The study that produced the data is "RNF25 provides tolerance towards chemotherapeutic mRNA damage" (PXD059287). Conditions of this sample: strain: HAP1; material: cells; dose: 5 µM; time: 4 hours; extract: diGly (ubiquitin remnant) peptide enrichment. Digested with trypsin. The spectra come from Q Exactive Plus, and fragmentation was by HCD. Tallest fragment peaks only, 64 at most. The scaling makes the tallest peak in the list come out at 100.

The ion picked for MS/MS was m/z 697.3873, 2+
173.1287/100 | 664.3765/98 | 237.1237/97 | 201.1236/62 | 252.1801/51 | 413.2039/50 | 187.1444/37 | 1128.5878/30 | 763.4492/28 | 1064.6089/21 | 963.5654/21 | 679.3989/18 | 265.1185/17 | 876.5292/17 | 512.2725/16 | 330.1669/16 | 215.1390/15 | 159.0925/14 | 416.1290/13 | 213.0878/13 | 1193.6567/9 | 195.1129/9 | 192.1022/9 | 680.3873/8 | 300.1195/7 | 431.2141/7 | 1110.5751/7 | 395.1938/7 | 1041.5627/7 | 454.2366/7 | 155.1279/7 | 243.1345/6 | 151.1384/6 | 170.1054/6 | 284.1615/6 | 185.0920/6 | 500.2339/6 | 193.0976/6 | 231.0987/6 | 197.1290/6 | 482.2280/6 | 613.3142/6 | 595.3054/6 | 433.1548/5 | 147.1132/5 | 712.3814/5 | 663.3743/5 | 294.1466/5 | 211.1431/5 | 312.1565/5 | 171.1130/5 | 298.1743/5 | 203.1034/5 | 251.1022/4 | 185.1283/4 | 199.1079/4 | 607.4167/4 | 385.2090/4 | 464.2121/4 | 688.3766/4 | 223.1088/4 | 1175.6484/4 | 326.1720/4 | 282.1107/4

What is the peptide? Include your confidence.
1) SLETSLVPLSDPK[Label:13C(6)15N(2)], 99%

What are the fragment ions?
| m/z | ion |
|---|---|
| 155.1279 | y1 |
| 173.1287 | a2 |
| 185.0920 | int DP-CO |
| 197.1290 | int VP |
| 201.1236 | b2 |
| 203.1034 | int ET-CO |
| 211.1431 | int PL |
| 213.0878 | int DP |
| 215.1390 | int LE-CO |
| 231.0987 | int ET |
| 243.1345 | int LE |
| 252.1801 | y2 |
| 282.1107 | int SDP-H2O |
| 298.1743 | int PLS |
| 300.1195 | int SDP |
| 312.1565 | b3-H2O |
| 330.1669 | b3 |
| 413.2039 | b4-H2O |
| 431.2141 | b4 |
| 454.2366 | y4 |
| 500.2339 | b5-H2O |
| 613.3142 | b6-H2O |
| 664.3765 | y6 |
| 688.3766 | parent-H2O++ |
| 712.3814 | b7-H2O |
| 763.4492 | y7 |
| 876.5292 | y8 |
| 963.5654 | y9 |
| 1064.6089 | y10 |
| 1175.6484 | y11-H2O |
| 1193.6567 | y11 |

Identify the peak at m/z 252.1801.
The signal at m/z 252.1801 corresponds to y2, namely the last 2 residues (PK), charge 1+.

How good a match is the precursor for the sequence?
Expected m/z 697.3869; deviation +0.6 ppm.

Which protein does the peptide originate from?
Galactokinase (GALK1, P51570), residues 205 to 217.

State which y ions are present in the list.
y1, y2, y4, y6, y7, y8, y9, y10 and y11.